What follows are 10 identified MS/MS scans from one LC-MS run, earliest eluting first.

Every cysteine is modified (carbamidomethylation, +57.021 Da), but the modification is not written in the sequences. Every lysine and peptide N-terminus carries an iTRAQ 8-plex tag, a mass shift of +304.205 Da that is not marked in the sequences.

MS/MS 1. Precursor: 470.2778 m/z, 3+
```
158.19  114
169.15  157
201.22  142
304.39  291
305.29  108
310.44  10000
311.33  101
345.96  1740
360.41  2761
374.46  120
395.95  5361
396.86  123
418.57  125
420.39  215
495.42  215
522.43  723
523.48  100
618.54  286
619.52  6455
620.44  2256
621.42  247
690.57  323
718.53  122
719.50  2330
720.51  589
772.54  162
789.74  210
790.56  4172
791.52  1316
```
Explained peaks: 522.43 -> y2, 619.52 -> y3, 310.44 -> y3++, 690.57 -> y4, 345.96 -> y4++, 789.74 -> y5, 719.50 -> b4, 360.41 -> b4++, 790.56 -> b5, 523.48 -> y2 iso1, 720.51 -> b4 iso1, 791.52 -> b5 iso1
Best candidate: ADEVAPAK
Assignment confidence: 99%
PTMs: only the fixed ones | Intensity explained: 75% | Protein: ATP-citrate synthase (Acly, P16638) | Residues: 460-467 | Residues whose order the peaks leave open: A1-E3, A7-K8

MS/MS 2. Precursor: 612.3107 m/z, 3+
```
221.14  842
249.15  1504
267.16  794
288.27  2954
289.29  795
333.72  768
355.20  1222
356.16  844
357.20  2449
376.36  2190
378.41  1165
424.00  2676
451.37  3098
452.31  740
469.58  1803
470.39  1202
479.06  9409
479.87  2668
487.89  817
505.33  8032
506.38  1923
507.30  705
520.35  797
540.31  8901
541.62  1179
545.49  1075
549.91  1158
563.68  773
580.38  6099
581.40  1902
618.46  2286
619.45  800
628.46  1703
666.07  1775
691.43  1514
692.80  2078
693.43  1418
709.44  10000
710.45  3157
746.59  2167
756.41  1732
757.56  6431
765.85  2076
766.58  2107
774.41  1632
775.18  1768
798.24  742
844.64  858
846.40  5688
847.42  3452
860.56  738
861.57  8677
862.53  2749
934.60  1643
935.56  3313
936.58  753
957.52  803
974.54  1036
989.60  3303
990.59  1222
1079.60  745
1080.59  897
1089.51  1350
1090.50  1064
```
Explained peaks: 288.27 -> y2, 451.37 -> y3, 580.38 -> y4, 709.44 -> y5, 846.40 -> y6, 424.00 -> y6++, 974.54 -> y7, 487.89 -> y7++, 1089.51 -> y8, 545.49 -> y8++, 666.07 -> y10++, 376.36 -> b1, 505.33 -> b2, 618.46 -> b3, 746.59 -> b4, 861.57 -> b5, 989.60 -> b6, 563.68 -> b7++, 628.46 -> b8++, 692.80 -> b9++, 774.41 -> b10++, 691.43 -> y5-H2O, 957.52 -> y7-NH3, 452.31 -> y3 iso1, 506.38 -> b2 iso1, 581.40 -> y4 iso1, 710.45 -> y5 iso1, 847.42 -> y6 iso1, 862.53 -> b5 iso1, 990.59 -> b6 iso1, 1090.50 -> y8 iso1
Best candidate: AEIQDQHEEYIR
Assignment confidence: 99%
PTMs: only the fixed ones | Intensity explained: 58% | Protein: Kinesin-like protein KIF3C (Kif3c, O55165) | Residues: 602-613 | Residues whose order the peaks leave open: I11-R12

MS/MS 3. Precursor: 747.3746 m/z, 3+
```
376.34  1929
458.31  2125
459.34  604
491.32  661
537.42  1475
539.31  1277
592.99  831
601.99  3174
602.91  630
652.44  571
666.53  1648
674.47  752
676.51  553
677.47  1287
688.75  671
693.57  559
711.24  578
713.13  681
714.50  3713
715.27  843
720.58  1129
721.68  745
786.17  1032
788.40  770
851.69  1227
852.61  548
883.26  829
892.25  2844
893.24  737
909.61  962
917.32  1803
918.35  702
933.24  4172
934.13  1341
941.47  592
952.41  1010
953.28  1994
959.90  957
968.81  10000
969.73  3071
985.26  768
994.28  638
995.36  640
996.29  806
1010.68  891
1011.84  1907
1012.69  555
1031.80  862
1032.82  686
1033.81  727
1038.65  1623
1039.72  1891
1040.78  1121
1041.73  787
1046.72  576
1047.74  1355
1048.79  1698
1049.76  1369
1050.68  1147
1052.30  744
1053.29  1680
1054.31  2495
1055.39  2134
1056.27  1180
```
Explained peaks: 458.31 -> y4, 674.47 -> y6, 788.40 -> y7, 917.32 -> y8, 537.42 -> y9++, 601.99 -> y10++, 666.53 -> y11++, 851.69 -> y14++, 933.24 -> y15++, 376.34 -> b1, 539.31 -> b2, 652.44 -> b3, 909.61 -> b5, 1038.65 -> b6, 892.25 -> b12++, 941.47 -> b13++, 985.26 -> b14++, 1033.81 -> b15++, 918.35 -> y8 iso1
Best candidate: AYLQEEERENSEVSPR
Assignment confidence: 99%
PTMs: only the fixed ones | Intensity explained: 33% | Protein: Inositol 1,4,5-trisphosphate-gated calcium channel ITPR3 (Itpr3, Q63269) | Residues: 2031-2046 | Residues whose order the peaks leave open: Q4-E5, S11-E12

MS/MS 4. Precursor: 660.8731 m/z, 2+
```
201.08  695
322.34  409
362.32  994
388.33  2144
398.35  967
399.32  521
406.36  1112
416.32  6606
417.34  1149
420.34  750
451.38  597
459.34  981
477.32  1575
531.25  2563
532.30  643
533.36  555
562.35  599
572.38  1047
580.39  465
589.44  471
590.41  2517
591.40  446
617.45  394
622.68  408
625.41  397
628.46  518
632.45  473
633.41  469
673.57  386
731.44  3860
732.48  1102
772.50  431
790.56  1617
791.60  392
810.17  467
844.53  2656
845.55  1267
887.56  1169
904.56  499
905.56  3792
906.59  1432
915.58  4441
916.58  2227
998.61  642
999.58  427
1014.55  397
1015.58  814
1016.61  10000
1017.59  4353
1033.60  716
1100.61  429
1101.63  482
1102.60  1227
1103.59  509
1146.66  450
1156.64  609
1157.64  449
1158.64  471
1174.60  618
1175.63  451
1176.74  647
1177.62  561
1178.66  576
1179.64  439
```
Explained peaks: 416.32 -> y3, 531.25 -> y4, 731.44 -> y6, 844.53 -> y7, 915.58 -> y8, 406.36 -> b1, 477.32 -> b2, 590.41 -> b3, 790.56 -> b5, 905.56 -> b6, 1033.60 -> b7, 1146.66 -> b8, 398.35 -> y3-H2O, 459.34 -> b2-H2O, 572.38 -> b3-H2O, 772.50 -> b5-H2O, 887.56 -> b6-H2O, 1015.58 -> b7-H2O, 1016.61 -> b7-NH3, 417.34 -> y3 iso1, 532.30 -> y4 iso1, 591.40 -> b3 iso1, 732.48 -> y6 iso1, 791.60 -> b5 iso1, 845.55 -> y7 iso1, 906.59 -> b6 iso1, 916.58 -> y8 iso1, 1017.59 -> b7-NH3 iso1
Best candidate: TALAEDQLR
Assignment confidence: 99%
PTMs: only the fixed ones | Intensity explained: 74% | Protein: GRIP and coiled-coil domain-containing protein 1 (Gcc1, A6IEA5) | Residues: 345-353 | Residues whose order the peaks leave open: A4-E5

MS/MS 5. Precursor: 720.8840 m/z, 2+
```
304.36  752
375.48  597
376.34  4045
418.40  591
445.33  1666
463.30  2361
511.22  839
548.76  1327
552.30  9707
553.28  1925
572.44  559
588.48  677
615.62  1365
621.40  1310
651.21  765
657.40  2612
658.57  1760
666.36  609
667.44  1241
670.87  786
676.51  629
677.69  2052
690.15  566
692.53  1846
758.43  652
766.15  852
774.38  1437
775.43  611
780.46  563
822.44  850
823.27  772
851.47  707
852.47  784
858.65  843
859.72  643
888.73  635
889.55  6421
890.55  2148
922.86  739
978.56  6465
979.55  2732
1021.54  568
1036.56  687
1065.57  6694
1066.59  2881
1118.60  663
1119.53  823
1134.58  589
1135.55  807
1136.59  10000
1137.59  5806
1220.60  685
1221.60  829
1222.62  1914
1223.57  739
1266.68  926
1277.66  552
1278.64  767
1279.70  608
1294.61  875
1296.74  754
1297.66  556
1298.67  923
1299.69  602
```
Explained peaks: 552.30 -> y4, 667.44 -> y5, 780.46 -> y6, 978.56 -> y8, 1065.57 -> y9, 376.34 -> b1, 463.30 -> b2, 774.38 -> b5, 889.55 -> b6, 1036.56 -> b7, 1266.68 -> b9, 445.33 -> b2-H2O, 553.28 -> y4 iso1, 775.43 -> b5 iso1, 890.55 -> b6 iso1, 979.55 -> y8 iso1, 1066.59 -> y9 iso1
Best candidate: ASPTLDFTER
Assignment confidence: 99%
PTMs: only the fixed ones | Intensity explained: 48% | Protein: Synaptojanin-1 (Synj1, Q62910) | Residues: 1565-1574 | Residues whose order the peaks leave open: P3-T4, T8-E9

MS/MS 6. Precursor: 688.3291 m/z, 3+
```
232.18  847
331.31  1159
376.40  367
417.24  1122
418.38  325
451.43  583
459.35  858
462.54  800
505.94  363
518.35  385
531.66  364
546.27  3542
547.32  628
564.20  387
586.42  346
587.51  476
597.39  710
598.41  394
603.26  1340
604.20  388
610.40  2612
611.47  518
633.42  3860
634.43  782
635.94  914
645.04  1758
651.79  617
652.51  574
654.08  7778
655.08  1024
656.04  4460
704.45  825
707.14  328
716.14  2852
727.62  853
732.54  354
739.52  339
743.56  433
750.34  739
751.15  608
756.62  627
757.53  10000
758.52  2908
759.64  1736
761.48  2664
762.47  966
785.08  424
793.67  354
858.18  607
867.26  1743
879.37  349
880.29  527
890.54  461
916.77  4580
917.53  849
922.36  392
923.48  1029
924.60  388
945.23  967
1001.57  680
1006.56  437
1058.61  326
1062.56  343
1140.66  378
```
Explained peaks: 232.18 -> y2, 331.31 -> y3, 459.35 -> y4, 546.27 -> y5, 633.42 -> y6, 704.45 -> y7, 761.48 -> y8, 890.54 -> y9, 1062.56 -> y11, 654.08 -> y13++, 727.62 -> y14++, 610.40 -> b3, 757.53 -> b4, 1001.57 -> b6, 1058.61 -> b7, 587.51 -> b8++, 716.14 -> b11++, 867.26 -> b14++, 916.77 -> b15++, 945.23 -> b16++, 645.04 -> y13-H2O++, 739.52 -> b4-H2O, 547.32 -> y5 iso1, 611.47 -> b3 iso1, 634.43 -> y6 iso1, 758.52 -> b4 iso1, 762.47 -> y8 iso1
Best candidate: GTFFPM[+15.9949]GDEGASSQVGR
Assignment confidence: 99%
PTMs: oxidation on M6 | Intensity explained: 68% | Protein: Protein deacetylase HDAC6 (Hdac6, A0A8I6GM68) | Residues: 707-723 | Residues whose order the peaks leave open: G1-F3, P5-M6

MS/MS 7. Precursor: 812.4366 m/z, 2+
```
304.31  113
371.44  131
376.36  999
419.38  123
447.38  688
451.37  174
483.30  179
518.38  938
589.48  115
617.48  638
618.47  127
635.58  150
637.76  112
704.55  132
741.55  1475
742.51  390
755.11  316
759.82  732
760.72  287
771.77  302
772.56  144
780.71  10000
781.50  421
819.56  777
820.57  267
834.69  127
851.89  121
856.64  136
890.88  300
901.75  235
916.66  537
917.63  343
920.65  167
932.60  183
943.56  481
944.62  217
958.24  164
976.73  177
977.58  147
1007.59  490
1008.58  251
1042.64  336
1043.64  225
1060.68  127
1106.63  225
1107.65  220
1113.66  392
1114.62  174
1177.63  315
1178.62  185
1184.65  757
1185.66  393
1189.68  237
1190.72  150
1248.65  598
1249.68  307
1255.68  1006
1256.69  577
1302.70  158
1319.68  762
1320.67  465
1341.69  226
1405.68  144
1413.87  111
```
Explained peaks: 1007.59 -> y8, 1106.63 -> y9, 1177.63 -> y10, 1248.65 -> y11, 376.36 -> b1, 447.38 -> b2, 518.38 -> b3, 617.48 -> b4, 819.56 -> b6, 932.60 -> b7, 1060.68 -> b8, 1189.68 -> b9, 1042.64 -> b8-H2O, 618.47 -> b4 iso1, 820.57 -> b6 iso1, 1008.58 -> y8 iso1, 1178.62 -> y10 iso1, 1190.72 -> b9 iso1, 1249.68 -> y11 iso1
Best candidate: AAAVSDIQELM[+15.9949]R
Assignment confidence: 99%
PTMs: oxidation on M11 | Intensity explained: 25% | Protein: 26S proteasome non-ATPase regulatory subunit 9 (Psmd9, Q9WTV5) | Residues: 17-28 | Residues whose order the peaks leave open: S5-D6, L10-R12

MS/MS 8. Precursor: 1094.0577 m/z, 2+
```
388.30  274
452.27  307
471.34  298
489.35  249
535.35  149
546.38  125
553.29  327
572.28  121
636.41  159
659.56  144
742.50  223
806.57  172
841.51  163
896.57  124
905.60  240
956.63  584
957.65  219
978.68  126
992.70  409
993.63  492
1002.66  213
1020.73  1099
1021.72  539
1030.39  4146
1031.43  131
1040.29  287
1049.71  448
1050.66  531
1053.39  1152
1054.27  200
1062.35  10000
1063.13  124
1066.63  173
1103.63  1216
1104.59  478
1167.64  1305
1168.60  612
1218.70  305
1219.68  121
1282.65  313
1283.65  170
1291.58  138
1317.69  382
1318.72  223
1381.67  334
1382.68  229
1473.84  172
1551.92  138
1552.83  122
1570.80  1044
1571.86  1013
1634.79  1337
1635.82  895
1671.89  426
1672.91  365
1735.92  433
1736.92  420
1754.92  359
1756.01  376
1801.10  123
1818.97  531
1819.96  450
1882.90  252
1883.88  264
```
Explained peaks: 636.41 -> y5, 896.57 -> y7, 1167.64 -> y10, 1282.65 -> y11, 1381.67 -> y12, 1634.79 -> y15, 1735.92 -> y16, 452.27 -> b1, 553.29 -> b2, 905.60 -> b6, 1020.73 -> b7, 1551.92 -> b12, 535.35 -> b2-H2O, 1002.66 -> b7-H2O, 1103.63 -> b8-H2O, 1021.72 -> b7 iso1, 1104.59 -> b8-H2O iso1, 1168.60 -> y10 iso1, 1283.65 -> y11 iso1, 1382.68 -> y12 iso1, 1552.83 -> b12 iso1, 1635.82 -> y15 iso1, 1736.92 -> y16 iso1
Best candidate: M[+15.9949]TPGVVDTGLFINM[+15.9949]AER
Assignment confidence: 99%
PTMs: oxidation on M1 and oxidation on M14 | Intensity explained: 29% | Protein: Ribose-5-phosphate isomerase (Rpia, D4A7L6) | Residues: 270-286 | Residues whose order the peaks leave open: P3-V5, T8-L10, F11-I12, N13-R17

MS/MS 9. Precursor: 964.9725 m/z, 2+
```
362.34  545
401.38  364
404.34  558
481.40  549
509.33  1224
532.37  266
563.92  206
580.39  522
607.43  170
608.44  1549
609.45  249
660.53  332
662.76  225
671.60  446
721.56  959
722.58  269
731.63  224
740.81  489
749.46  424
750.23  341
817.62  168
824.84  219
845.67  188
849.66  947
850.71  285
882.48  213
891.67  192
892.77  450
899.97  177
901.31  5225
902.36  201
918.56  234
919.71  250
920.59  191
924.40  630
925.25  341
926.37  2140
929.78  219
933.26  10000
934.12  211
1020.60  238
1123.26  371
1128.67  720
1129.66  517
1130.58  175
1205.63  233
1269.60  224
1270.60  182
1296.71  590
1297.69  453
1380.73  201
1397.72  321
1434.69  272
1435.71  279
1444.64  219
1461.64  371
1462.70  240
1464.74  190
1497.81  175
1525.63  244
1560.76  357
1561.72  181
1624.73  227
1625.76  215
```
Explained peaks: 401.38 -> y3, 1269.60 -> y10, 1397.72 -> y11, 1525.63 -> y12, 404.34 -> b1, 532.37 -> b2, 660.53 -> b3, 731.63 -> b4, 1380.73 -> y11-NH3, 1624.73 -> b11-NH3, 1270.60 -> y10 iso1, 1625.76 -> b11-NH3 iso1
Best candidate: VQQACEM[+15.9949]VM[+15.9949]DILR
Assignment confidence: 90%
PTMs: oxidation on M7 and oxidation on M9 | Intensity explained: 8% | Protein: Far upstream element-binding protein 2 (Khsrp, Q99PF5) | Residues: 293-305 | Residues whose order the peaks leave open: C5-D10, I11-R13

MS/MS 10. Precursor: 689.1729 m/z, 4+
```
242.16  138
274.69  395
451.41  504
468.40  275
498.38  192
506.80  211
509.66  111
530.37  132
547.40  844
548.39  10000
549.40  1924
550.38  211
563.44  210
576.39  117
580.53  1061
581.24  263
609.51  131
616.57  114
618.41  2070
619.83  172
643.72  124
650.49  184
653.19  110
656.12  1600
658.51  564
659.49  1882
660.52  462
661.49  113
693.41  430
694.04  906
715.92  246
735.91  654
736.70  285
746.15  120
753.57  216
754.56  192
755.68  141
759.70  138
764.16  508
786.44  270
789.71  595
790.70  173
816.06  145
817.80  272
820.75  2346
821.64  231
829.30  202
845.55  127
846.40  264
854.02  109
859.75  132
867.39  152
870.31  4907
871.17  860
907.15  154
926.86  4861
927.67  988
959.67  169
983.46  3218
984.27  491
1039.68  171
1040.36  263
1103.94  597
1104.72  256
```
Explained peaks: 451.41 -> y1, 548.39 -> y2, 789.71 -> y4, 764.16 -> b11++, 820.75 -> b12++, 870.31 -> b13++, 926.86 -> b14++, 983.46 -> b15++, 1103.94 -> b17++, 658.51 -> y3-H2O, 659.49 -> y3-NH3, 549.40 -> y2 iso1, 660.52 -> y3-NH3 iso1, 790.70 -> y4 iso1
Best candidate: DIPLLDRDNIGLVLLLQPK
Assignment confidence: 99%
PTMs: only the fixed ones | Intensity explained: 65% | Protein: Angel homolog 2 (Angel2, F1LT13) | Residues: 277-295 | Residues whose order the peaks leave open: D1-G11, L16-Q17

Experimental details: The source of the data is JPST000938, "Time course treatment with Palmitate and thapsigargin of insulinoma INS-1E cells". Sample: Rattus rattus. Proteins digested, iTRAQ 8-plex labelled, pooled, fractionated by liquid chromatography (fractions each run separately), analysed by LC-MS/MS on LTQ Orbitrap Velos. Sample conditions: material: INS-1E insulinoma cells; strain: INS-1E. Protease used: trypsin. The fragmentation method was CID, and the measurements were made on LTQ Orbitrap Velos. Fragments were measured at unit resolution, so match them within 0.5 m/z.